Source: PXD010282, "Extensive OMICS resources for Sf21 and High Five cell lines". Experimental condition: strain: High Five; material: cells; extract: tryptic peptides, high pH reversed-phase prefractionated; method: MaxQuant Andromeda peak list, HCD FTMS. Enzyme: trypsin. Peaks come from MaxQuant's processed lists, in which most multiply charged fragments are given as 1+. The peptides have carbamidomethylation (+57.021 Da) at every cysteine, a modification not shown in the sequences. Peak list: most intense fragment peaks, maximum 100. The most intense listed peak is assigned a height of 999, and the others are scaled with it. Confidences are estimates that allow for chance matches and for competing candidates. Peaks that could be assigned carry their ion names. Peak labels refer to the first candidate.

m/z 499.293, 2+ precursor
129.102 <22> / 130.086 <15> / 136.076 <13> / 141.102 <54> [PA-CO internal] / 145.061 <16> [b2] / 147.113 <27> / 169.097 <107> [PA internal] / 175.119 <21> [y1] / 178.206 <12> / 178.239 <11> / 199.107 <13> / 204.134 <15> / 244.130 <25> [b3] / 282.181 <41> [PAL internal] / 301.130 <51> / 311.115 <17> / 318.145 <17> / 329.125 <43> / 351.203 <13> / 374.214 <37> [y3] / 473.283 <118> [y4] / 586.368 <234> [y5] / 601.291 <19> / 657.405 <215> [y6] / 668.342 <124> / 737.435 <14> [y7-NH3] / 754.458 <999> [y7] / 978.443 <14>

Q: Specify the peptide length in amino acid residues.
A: Residues: 10.

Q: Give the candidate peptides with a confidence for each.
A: SGVPALVQAR
Estimated probability: 99%
Not ruled out: none close